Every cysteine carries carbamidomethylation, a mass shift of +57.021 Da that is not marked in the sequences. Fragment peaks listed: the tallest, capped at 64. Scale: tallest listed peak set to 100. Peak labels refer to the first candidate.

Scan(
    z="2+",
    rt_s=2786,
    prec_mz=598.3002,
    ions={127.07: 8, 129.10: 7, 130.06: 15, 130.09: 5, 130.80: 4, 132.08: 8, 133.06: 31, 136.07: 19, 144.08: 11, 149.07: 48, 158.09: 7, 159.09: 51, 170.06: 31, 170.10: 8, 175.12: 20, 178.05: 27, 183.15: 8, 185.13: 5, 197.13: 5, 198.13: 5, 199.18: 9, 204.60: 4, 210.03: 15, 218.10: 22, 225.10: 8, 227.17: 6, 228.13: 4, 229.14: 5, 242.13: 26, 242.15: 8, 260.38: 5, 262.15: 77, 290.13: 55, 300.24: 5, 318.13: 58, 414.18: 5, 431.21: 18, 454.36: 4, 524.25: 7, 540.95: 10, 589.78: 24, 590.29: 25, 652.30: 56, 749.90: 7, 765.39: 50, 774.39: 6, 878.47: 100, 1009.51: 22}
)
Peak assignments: 175.12 (y1+); 262.15 (y2+); 524.25 (y4+); 652.30 (y5+); 765.39 (y6+); 878.47 (y7+); 1009.51 (y8+); 318.13 (b2+); 431.21 (b3+); 158.09 (y1-NH3+); 290.13 (a2+); 589.78 (p-NH3++); 199.18 (internal-LI-CO); 227.17 (internal-LI); 242.15 (internal-IQ); 159.09 (W immonium); 590.29 (p-NH3++ 13C)
Putative peptide: WMLIQFDSR [very high]
Theoretical neutral mass: 1194.5856 Da
Error: +0.2 ppm
Explained intensity: 62%
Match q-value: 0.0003
Source protein: RCR-type E3 ubiquitin transferase (DDB_G0284853, Q54P29)
Location: 1916-1924
Measured neutral mass: 1194.586 Da

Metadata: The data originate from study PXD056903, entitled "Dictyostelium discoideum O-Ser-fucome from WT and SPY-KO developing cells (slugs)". The sample was taken from Dictyostelium discoideum. Sample conditions: strain: AX3; genotype: wild type; treatment: immunoprecipitation with anti-O-Ser-fucose antibody; extract: anti-FOS immunoprecipitate. Protease used: trypsin. Measured on Q Exactive Plus (HCD).